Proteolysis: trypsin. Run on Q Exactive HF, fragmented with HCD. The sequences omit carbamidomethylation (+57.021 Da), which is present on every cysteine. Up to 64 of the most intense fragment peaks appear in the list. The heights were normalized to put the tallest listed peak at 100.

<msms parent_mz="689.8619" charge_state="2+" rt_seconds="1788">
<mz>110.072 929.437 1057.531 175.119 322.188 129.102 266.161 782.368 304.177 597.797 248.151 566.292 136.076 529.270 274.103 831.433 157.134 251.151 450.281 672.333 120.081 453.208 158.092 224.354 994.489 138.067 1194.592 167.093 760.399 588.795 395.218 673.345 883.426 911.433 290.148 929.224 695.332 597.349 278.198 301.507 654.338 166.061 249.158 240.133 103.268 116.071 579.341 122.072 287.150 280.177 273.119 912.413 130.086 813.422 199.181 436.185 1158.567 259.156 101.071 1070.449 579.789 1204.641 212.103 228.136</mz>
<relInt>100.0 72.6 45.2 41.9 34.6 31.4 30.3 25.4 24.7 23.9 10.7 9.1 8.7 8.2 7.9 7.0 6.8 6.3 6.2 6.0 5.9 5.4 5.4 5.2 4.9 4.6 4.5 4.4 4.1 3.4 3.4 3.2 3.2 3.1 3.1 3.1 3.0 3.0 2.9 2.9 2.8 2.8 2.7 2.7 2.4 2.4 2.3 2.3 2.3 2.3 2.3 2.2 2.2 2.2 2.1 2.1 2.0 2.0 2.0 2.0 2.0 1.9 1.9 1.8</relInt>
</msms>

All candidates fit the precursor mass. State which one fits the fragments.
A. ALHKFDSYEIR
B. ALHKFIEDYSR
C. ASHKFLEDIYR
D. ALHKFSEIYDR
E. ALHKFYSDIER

ALHKFSEIYDR, candidate D.

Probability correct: 0.99
Fragment ions:
175.119 y1
290.148 y2
453.208 y3
566.292 y4
695.332 y5
782.368 y6
929.437 y7
1057.531 y8
529.270 y8^2
1194.592 y9
597.797 y9^2
654.338 y10^2
322.188 b3
450.281 b4
597.349 b5
813.422 b7
158.092 y1-17
273.119 y2-17
436.185 y3-17
911.433 y7-18
912.413 y7-17
588.795 y9-18^2
304.177 b3-18
579.341 b5-18
157.134 a2
251.151 internal LH
266.161 internal HK
110.072 imm(H)
120.081 imm(F)
136.076 imm(Y)